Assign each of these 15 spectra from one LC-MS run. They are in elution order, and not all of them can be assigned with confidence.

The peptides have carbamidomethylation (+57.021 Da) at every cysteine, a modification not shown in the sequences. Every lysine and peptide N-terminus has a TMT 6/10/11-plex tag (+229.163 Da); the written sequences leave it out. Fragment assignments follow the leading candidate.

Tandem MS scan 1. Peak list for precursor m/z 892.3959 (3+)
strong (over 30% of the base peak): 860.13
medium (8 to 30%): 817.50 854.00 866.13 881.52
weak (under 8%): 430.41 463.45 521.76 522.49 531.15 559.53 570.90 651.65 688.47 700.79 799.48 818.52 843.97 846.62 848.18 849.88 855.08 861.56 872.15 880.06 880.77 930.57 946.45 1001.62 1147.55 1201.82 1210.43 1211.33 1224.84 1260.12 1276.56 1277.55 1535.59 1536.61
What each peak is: 463.45 [y2] | 521.76 [y7-H3PO4++] | 570.90 [y7++] | 651.65 [y10-H3PO4++] | 817.50 [y5] | 818.52 [y5 13C] | 846.62 [b14++] | 860.13 [parent-H3PO4+++] | 861.56 [a7] | 880.77 [b15-H3PO4++] | 1147.55 [b9] | 1276.56 [b10] | 1277.55 [b10 13C] | 1535.59 [b13]
Proposed peptides: {"AEEEGGSEEEGSDRS[+79.9663]PQESK": "high"}
Bonds covered: 6 of 19
Source protein: Neurofilament medium polypeptide (Nefm, P08553)

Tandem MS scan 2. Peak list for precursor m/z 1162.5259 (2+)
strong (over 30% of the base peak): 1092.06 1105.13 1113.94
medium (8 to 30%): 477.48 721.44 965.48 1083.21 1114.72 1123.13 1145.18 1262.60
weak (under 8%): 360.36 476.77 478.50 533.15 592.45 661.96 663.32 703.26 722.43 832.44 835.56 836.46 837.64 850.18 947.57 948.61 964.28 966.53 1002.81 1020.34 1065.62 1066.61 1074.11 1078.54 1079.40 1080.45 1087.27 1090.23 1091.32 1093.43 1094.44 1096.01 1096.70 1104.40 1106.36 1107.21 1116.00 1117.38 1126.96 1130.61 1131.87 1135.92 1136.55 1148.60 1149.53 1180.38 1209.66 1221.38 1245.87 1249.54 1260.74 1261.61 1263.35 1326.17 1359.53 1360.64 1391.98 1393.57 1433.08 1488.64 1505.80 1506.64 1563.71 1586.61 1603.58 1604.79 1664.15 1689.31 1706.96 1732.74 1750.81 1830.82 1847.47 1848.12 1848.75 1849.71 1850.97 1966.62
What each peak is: 477.48 [y2] | 478.50 [y2 13C] | 592.45 [y3] | 703.26 [y4-H2O] | 721.44 [y4] | 722.43 [y4 13C] | 836.46 [y5] | 965.48 [y6] | 966.53 [y6 13C] | 1065.62 [b8] | 1066.61 [b8 13C] | 1078.54 [y7] | 1079.40 [y7 13C] | 1113.94 [parent-H3PO4++] | 1148.60 [b9-H3PO4] | 1261.61 [b10-H3PO4] | 1262.60 [y9-H3PO4] | 1488.64 [b11] | 1505.80 [b12-H3PO4] | 1603.58 [b12] | 1732.74 [b13] | 1850.97 [b15-H3PO4]
Proposed peptides: {"ESSESTNTT[+79.9663]IEDEDTK": "low", "ESSESTNT[+79.9663]TIEDEDTK": "very low"}
Localization is not certain.
Source protein: Calcium/calmodulin-dependent protein kinase type II subunit alpha (Camk2a, P11798)

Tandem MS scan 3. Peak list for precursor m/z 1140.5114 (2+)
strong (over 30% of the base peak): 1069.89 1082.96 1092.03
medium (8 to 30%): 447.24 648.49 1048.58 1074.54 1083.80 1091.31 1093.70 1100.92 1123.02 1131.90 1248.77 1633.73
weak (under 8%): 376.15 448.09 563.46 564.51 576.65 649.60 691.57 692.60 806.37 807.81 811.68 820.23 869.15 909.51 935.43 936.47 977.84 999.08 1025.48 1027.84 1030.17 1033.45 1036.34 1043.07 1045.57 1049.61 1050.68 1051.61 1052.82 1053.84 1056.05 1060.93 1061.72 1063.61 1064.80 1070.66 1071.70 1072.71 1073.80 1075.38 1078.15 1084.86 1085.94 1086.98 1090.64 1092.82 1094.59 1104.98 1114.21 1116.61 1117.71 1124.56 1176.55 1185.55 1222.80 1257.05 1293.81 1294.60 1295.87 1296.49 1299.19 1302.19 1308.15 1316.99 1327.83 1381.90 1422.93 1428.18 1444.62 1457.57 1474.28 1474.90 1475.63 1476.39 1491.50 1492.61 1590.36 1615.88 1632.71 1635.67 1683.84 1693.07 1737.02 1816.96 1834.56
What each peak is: 447.24 [y2] | 648.49 [b4] | 649.60 [b4 13C] | 691.57 [y4] | 806.37 [y5] | 935.43 [y6] | 936.47 [y6 13C] | 1033.45 [b8-H2O] | 1048.58 [y7] | 1049.61 [y7 13C] | 1051.61 [b8] | 1091.31 [parent-H3PO4++] | 1444.62 [y10] | 1457.57 [b11-NH3] | 1491.50 [b12-H3PO4] | 1632.71 [y12] | 1737.02 [y14-H3PO4]
Proposed peptides: {"ESSDSTNTT[+79.9663]IEDEDAK": "low", "ESSDSTNT[+79.9663]TIEDEDAK": "very low", "ESSDS[+79.9663]TNTTIEDEDAK": "very low", "ESSDST[+79.9663]NTTIEDEDAK": "very low"}
Localization is not certain.
Source protein: Calcium/calmodulin-dependent protein kinase type II subunit beta (Camk2b, P28652)

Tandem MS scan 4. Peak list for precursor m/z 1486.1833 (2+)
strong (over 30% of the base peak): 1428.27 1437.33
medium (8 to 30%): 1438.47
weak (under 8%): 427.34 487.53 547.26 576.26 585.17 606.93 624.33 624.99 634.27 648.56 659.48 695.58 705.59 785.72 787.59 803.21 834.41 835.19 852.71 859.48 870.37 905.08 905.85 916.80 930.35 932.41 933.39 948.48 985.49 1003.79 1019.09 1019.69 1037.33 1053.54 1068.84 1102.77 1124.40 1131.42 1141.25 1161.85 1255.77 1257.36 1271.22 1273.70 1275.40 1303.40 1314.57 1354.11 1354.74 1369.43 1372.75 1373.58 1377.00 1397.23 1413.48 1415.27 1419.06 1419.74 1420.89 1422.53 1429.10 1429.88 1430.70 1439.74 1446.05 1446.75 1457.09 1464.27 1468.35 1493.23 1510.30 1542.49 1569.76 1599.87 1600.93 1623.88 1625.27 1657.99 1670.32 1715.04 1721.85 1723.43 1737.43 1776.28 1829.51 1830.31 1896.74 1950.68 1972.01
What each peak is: 487.53 [b3-H3PO4] | 547.26 [y4] | 803.21 [b5] | 834.41 [b6-H3PO4] | 859.48 [y8] | 916.80 [y9] | 932.41 [b6] | 933.39 [b6 13C] | 985.49 [y10-H2O] | 1273.70 [b13-H3PO4] | 1372.75 [y15] | 1373.58 [y15 13C] | 1428.27 [b14] | 1429.10 [b14 13C] | 1437.33 [parent-H3PO4++] | 1542.49 [b16] | 1600.93 [y19] | 1657.99 [y20] | 1950.68 [b22-H2O]
Proposed peptides: {"TSS[+79.9663]FAEPGGGGGGGGGGPGGSASGPGGTGGGK": "low", "TS[+79.9663]SFAEPGGGGGGGGGGPGGSASGPGGTGGGK": "low", "T[+79.9663]SSFAEPGGGGGGGGGGPGGSASGPGGTGGGK": "very low"}
Localization is not certain.
Source protein: Glycogen synthase kinase-3 alpha (Gsk3a, Q2NL51)

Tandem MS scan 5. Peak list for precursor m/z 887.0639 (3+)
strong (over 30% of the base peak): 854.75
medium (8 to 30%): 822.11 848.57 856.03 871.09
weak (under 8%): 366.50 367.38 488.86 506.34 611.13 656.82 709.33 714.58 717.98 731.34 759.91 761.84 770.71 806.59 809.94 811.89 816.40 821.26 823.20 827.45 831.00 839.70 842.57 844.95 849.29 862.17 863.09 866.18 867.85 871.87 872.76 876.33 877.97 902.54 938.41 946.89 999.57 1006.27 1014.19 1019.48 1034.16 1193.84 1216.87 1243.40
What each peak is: 714.58 [y4-H2O] | 816.40 [y12-H3PO4++] | 842.57 [b12++] | 854.75 [parent-H3PO4+++] | 1243.40 [b17++]
Proposed peptides: {"ESSES[+79.9663]TNT[+79.9663]TIEDEDTKVR": "very low", "ESS[+79.9663]ESTNT[+79.9663]TIEDEDTKVR": "very low", "ES[+79.9663]SESTNT[+79.9663]TIEDEDTKVR": "very low", "ESSEST[+79.9663]NT[+79.9663]TIEDEDTKVR": "very low"}
Localization is not certain.

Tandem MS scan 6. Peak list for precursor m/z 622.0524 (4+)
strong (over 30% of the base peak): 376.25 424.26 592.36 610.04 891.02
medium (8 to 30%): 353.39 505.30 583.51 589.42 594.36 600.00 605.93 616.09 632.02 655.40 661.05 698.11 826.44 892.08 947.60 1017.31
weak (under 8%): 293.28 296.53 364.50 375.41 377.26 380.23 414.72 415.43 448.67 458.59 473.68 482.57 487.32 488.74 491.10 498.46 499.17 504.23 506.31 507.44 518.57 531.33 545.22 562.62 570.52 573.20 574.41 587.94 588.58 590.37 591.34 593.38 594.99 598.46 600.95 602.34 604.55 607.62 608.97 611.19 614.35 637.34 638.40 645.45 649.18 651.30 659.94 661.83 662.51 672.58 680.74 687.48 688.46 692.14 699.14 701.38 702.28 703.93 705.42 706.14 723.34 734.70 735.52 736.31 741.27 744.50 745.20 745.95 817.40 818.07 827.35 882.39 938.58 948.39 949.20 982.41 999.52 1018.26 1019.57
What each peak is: 353.39 [y4++] | 376.25 [y1] | 377.26 [y1 13C] | 505.30 [y2] | 506.31 [y2 13C] | 592.36 [y3] | 593.38 [y3 13C] | 701.38 [b10++] | 705.42 [y4] | 826.44 [b12++] | 891.02 [b13++] | 947.60 [b14++]
Proposed peptides: {"TTRT[+79.9663]PEEGGYSYEISEK": "low", "TTRTPEEGGY[+79.9663]SYEISEK": "very low", "TTRTPEEGGYS[+79.9663]YEISEK": "very low", "T[+79.9663]TRTPEEGGYSYEISEK": "very low"}
Localization is not certain.
Source protein: Microtubule-associated protein 1B (Map1b, P14873)

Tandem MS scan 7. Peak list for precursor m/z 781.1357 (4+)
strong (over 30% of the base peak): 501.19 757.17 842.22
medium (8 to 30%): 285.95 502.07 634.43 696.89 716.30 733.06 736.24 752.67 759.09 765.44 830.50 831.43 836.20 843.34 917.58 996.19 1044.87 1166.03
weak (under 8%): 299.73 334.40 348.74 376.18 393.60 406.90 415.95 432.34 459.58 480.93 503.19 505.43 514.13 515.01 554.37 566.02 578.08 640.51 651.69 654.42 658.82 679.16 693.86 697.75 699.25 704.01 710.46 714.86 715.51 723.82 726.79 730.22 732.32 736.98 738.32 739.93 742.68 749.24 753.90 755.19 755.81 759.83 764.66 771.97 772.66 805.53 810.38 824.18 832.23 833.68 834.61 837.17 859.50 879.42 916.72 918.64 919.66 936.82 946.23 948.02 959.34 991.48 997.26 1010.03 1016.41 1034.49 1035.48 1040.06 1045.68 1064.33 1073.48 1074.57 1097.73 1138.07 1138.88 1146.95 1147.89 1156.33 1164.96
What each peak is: 432.34 [b2] | 501.19 [b3-H3PO4] | 502.07 [b3-H3PO4 13C] | 505.43 [y2] | 634.43 [y3] | 696.89 [y17+++] | 715.51 [y4-H2O] | 765.44 [a5] | 830.50 [y5] | 831.43 [y5 13C] | 842.22 [y22+++] | 917.58 [y6] | 918.64 [y6 13C] | 996.19 [y16++] | 1034.49 [b8] | 1035.48 [b8 13C] | 1044.87 [y17++] | 1097.73 [b20-H3PO4++]
Proposed peptides: {"MAS[+79.9663]PPPSGPPSAAHTPFHQSPVEEK": "high"}
Bonds covered: 8 of 24
Source protein: Microtubule-associated protein 1A (Map1a, Q9QYR6)

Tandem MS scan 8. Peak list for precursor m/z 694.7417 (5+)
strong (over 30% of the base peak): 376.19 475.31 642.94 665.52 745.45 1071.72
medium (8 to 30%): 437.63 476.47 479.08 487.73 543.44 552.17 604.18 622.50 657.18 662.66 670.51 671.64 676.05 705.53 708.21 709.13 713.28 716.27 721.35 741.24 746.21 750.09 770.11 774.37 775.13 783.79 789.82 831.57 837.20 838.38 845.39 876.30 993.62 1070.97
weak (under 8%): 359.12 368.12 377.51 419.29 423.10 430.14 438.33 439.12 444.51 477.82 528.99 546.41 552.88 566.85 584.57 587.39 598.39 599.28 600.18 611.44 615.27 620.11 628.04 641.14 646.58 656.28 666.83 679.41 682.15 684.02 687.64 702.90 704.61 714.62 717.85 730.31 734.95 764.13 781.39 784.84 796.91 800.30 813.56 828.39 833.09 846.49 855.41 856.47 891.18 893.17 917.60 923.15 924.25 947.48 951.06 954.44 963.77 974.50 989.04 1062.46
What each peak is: 376.19 [y1] | 430.14 [b2] | 475.31 [y2] | 476.47 [y2 13C] | 604.18 [y3] | 615.27 [b5] | 665.52 [y11++] | 705.53 [y4] | 716.27 [b6] | 789.82 [y18+++] | 845.39 [b7] | 846.49 [b7 13C] | 974.50 [b8] | 1070.97 [b16++ or b17-H3PO4++]
Proposed peptides: {"AEGAGTEEEGT[+79.9663]PKESEPQAAADATEVK": "low", "AEGAGTEEEGTPKES[+79.9663]EPQAAADATEVK": "very low", "AEGAGTEEEGTPKESEPQAAADAT[+79.9663]EVK": "very low"}
Localization is not certain.
Source protein: Brain acid soluble protein 1 (Basp1, Q91XV3)

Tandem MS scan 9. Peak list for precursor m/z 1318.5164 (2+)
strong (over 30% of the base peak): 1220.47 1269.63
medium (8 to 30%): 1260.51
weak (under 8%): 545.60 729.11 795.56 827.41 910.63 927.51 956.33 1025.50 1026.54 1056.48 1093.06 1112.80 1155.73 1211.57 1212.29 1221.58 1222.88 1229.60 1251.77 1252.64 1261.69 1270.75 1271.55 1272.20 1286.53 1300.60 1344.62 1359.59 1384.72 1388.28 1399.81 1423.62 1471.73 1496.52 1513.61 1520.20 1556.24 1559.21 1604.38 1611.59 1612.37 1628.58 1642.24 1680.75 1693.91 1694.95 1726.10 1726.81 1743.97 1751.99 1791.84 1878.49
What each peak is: 545.60 [b3] | 795.56 [y4] | 910.63 [y5] | 956.33 [b6] | 1251.77 [y8-H2O] | 1384.72 [y9] | 1513.61 [b11-H3PO4] | 1628.58 [b12-H3PO4] | 1680.75 [y11] | 1791.84 [y12-H2O]
Proposed peptides: {"SLDS[+79.9663]DES[+79.9663]EDEDDDYQQK": "moderate", "S[+79.9663]LDSDES[+79.9663]EDEDDDYQQK": "very low"}
Localization is not certain.
Source protein: 28 kDa heat- and acid-stable phosphoprotein (Pdap1, Q3UHX2)

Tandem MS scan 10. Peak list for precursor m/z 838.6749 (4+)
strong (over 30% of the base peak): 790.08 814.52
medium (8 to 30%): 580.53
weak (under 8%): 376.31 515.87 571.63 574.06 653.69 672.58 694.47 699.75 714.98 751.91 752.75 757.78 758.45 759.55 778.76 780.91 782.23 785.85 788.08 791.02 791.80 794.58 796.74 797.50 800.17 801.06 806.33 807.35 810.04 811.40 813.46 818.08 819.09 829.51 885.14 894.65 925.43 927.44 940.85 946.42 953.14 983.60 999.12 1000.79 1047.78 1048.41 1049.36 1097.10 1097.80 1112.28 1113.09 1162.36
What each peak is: 515.87 [y5++] | 580.53 [y6++] | 694.47 [y8++] | 758.45 [y14+++] | 796.74 [y15+++] | 814.52 [parent-H3PO4++++]
Proposed peptides: {"GSAEGS[+79.9663]S[+79.9663]DEEGKLVIDEPAKEK": "low", "GS[+79.9663]AEGSS[+79.9663]DEEGKLVIDEPAKEK": "very low", "GS[+79.9663]AEGS[+79.9663]SDEEGKLVIDEPAKEK": "very low"}
Localization is not certain.
Source protein: Hepatoma-derived growth factor (Hdgf, P51859)

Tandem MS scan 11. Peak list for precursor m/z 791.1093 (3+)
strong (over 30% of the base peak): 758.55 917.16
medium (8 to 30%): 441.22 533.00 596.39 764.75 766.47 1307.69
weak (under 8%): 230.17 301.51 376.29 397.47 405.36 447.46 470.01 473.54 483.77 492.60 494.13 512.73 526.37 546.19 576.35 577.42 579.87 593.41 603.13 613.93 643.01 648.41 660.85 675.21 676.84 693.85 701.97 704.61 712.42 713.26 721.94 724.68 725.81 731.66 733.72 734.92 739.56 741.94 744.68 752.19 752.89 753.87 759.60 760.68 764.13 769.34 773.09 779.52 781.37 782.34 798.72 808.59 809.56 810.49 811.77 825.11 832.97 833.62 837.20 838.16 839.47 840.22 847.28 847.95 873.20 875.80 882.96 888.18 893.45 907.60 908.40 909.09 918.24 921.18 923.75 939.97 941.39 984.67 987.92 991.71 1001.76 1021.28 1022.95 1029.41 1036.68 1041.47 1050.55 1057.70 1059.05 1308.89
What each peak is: 441.22 [b3-H3PO4] | 483.77 [b6-H3PO4++] | 533.00 [b6++] | 596.39 [y5] | 733.72 [b11-H3PO4++] | 758.55 [parent-H3PO4+++] | 808.59 [y7] | 809.56 [y7 13C] | 832.97 [y13++] | 888.18 [b14-H3PO4++] | 917.16 [y15++] | 1307.69 [y12] | 1308.89 [y12 13C]
Proposed peptides: {"AAS[+79.9663]PAKPSSLDLVPNLPR": "high"}
Bonds covered: 5 of 17
Source protein: Synaptopodin (Synpo, Q8CC35)

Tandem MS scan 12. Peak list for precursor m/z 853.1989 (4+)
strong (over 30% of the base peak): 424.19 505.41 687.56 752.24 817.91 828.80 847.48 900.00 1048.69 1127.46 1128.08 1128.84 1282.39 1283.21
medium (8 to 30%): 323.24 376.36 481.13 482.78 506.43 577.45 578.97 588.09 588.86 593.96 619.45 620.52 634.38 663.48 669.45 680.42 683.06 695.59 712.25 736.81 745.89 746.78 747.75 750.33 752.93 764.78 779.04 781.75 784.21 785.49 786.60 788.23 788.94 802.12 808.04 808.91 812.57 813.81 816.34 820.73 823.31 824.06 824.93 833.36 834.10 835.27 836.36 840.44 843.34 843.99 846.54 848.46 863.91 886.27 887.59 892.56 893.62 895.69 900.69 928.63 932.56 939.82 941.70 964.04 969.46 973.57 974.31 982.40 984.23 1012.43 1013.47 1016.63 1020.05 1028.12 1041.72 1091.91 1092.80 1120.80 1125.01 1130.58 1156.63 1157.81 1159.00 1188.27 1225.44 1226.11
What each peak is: 376.36 [y1] | 424.19 [y6++] | 505.41 [y2] | 506.43 [y2 13C] | 663.48 [y4] | 750.33 [y5] | 752.24 [b19+++] | 808.04 [b12++] | 828.80 [parent-H3PO4++++] | 847.48 [y6] | 848.46 [y6 13C] | 900.00 [b14++] | 984.23 [b16++] | 1127.46 [b19++ or b20-H3PO4++] | 1156.63 [y9] | 1282.39 [b22++]
Proposed peptides: {"RRGSGSVDET[+79.9663]LFALPAASEPVIPSSAEK": "moderate", "RRGSGS[+79.9663]VDETLFALPAASEPVIPSSAEK": "very low", "RRGSGSVDETLFALPAAS[+79.9663]EPVIPSSAEK": "very low"}
Localization is not certain.
Source protein: Reticulon-4 (Rtn4, Q99P72)

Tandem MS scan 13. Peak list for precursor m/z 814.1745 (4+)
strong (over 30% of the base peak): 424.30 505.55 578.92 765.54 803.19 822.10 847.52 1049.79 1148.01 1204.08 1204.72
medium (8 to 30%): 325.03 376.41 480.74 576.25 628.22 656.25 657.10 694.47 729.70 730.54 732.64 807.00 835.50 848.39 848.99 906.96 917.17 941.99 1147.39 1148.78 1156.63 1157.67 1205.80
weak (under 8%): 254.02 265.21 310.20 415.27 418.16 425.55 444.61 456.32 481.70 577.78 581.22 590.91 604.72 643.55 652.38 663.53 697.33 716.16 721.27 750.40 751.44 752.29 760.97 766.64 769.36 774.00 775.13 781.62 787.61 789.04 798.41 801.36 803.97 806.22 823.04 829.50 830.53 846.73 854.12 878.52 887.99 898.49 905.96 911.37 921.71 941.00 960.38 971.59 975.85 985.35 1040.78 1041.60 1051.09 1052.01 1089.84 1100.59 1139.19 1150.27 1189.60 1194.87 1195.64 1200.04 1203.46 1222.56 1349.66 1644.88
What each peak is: 376.41 [y1] | 415.27 [a2] | 424.30 [y6++] | 480.74 [y7++] | 505.55 [y2] | 576.25 [y3] | 578.92 [y9++] | 656.25 [b10++ or b5-H2O] | 663.53 [y4] | 729.70 [b11++] | 750.40 [y5] | 765.54 [b12++] | 822.10 [b13++] | 829.50 [y6-H2O] | 847.52 [y6] | 848.39 [y6 13C] | 898.49 [y16++] | 905.96 [b15++] | 1041.60 [y8-H2O] | 1049.79 [b18++] | 1100.59 [b9-H3PO4] | 1148.01 [b20++] | 1156.63 [y9] | 1157.67 [y9 13C] | 1204.08 [b21++]
Proposed peptides: {"RGSGSVDET[+79.9663]LFALPAASEPVIPSSAEK": "high", "RGSGS[+79.9663]VDETLFALPAASEPVIPSSAEK": "very low"}
Localization is not certain.
Bonds covered: 12 of 26
Source protein: Reticulon-4 (Rtn4, Q99P72)

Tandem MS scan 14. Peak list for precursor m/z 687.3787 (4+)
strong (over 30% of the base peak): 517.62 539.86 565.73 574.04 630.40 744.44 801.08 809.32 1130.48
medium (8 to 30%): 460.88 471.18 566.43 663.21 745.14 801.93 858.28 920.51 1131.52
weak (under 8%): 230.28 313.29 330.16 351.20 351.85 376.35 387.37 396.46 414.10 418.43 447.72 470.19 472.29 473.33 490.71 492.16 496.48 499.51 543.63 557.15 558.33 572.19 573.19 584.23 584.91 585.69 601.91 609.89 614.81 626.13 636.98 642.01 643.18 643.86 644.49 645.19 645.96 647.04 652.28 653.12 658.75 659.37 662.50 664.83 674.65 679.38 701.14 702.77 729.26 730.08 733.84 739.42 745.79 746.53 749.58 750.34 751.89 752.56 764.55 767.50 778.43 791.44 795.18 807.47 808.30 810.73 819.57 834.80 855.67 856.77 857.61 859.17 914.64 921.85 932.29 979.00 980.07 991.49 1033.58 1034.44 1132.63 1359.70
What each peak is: 460.88 [b7++] | 517.62 [y9++ or b8++] | 565.73 [y10++] | 574.04 [b9++] | 630.40 [b10++] | 644.49 [b5] | 663.21 [parent-H3PO4++++] | 744.44 [y11++] | 791.44 [b6] | 801.08 [y12++] | 809.32 [b11++] | 920.51 [b7] | 1130.48 [y10] | 1131.52 [y10 13C]
Proposed peptides: {"ASGQAFELILKPPS[+79.9663]PISEAPR": "low", "ASGQAFELILKPPSPIS[+79.9663]EAPR": "very low"}
Localization is not certain.
Source protein: Stathmin-2 (Stmn2, P55821)

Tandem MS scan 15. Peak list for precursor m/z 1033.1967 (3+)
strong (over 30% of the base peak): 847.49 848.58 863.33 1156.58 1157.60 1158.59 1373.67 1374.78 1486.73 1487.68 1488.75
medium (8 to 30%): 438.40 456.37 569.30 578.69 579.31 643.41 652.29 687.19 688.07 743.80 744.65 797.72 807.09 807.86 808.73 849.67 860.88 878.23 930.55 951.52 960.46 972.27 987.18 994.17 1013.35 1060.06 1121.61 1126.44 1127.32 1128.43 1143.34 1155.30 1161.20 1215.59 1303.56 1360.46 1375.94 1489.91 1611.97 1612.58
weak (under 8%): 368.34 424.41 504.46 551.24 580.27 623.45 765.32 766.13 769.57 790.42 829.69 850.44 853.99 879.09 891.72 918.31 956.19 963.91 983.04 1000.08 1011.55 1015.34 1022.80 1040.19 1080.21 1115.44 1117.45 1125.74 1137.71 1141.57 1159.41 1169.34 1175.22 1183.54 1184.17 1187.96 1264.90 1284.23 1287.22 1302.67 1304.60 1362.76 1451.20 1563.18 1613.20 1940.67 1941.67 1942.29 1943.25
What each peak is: 424.41 [y6++] | 643.41 [y10++] | 687.19 [y11++ or b11++] | 743.80 [b13-H3PO4++ or b12++] | 847.49 [y6] | 863.33 [y15++ or b15++] | 960.46 [y7] | 972.27 [y17++] | 1125.74 [b21-H3PO4++] | 1126.44 [b20++] | 1155.30 [b9] | 1156.58 [y9] | 1169.34 [b22-H3PO4++] | 1302.67 [b10] | 1373.67 [b11] | 1374.78 [b11 13C] | 1486.73 [b12] | 1487.68 [b12 13C] | 1611.97 [y14]
Proposed peptides: {"GS[+79.9663]GSVDETLFALPAASEPVIPSSAEK": "low", "GSGS[+79.9663]VDETLFALPAASEPVIPSSAEK": "very low", "GSGSVDET[+79.9663]LFALPAASEPVIPSSAEK": "very low"}
Localization is not certain.
Source protein: Reticulon-4 (Rtn4, Q99P72)

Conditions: Species: Mus musculus. Proteins were proteolysed with trypsin. Instrument: Orbitrap Fusion; fragmentation: CID. Fragments were measured at unit resolution, so match them within 0.5 m/z.